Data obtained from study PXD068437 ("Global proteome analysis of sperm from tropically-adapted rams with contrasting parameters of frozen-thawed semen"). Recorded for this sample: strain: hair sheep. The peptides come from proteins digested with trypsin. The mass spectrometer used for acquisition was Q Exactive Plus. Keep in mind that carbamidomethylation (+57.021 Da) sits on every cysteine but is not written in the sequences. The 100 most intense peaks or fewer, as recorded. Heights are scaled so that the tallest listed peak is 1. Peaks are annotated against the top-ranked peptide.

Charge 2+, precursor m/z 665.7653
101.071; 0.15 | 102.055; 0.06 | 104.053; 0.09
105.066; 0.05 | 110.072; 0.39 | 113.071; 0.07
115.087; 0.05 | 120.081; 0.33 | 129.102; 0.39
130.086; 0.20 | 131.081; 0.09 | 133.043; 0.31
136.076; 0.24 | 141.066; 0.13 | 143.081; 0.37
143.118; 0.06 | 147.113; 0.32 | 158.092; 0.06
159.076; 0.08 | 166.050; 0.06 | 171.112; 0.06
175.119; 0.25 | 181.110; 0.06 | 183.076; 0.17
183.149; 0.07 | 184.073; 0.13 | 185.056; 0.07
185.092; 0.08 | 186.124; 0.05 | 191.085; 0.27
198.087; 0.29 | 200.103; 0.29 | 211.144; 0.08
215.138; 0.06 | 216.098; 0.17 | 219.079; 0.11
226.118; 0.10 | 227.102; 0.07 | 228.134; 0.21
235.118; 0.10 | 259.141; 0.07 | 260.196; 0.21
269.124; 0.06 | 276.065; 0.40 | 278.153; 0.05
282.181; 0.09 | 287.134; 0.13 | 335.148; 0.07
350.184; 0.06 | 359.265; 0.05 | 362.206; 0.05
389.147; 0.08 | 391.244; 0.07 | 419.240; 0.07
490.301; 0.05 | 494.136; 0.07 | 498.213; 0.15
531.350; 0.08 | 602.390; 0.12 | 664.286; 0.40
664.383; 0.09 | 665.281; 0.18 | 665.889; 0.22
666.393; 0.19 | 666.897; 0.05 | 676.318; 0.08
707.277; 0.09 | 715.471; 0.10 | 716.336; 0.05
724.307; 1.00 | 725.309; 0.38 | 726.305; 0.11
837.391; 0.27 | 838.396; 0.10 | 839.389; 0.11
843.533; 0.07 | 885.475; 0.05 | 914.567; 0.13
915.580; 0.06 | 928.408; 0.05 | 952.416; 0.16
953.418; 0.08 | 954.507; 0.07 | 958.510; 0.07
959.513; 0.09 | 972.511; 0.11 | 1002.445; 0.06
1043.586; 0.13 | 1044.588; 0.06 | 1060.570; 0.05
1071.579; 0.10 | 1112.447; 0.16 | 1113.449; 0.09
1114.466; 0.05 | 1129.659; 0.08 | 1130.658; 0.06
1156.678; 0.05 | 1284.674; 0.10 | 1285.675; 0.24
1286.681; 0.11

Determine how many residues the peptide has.
10 residues long.

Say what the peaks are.
175.119 y1 | 335.148 y2 | 498.213 y3 | 724.307 y5 | 837.391 y6 | 952.416 y7 | 1112.447 y8 | 219.079 b2 | 494.136 b4 | 158.092 y1-NH3 | 707.277 y5-NH3 | 191.085 a2 | 389.147 CDL internal | 102.055 Imm-E | 104.053 Imm-M | 133.043 Imm-C(cam) | 136.076 Imm-Y | 725.309 y5 13C | 838.396 y6 13C | 953.418 y7 13C | 1113.449 y8 13C

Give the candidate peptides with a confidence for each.
1. SMCDLPEYCR [confident, 99%]
Probable second peptide in the scan: AQSQAQLATAVIK (2+, m/z 664.88): 147.113 y1 | 200.103 b2 | 260.196 y2 | 287.134 b3 | 359.265 y3 | 531.350 y5 | 602.390 y6 | 715.471 y7 | 843.533 y8 | 914.567 y9 | 1129.659 y11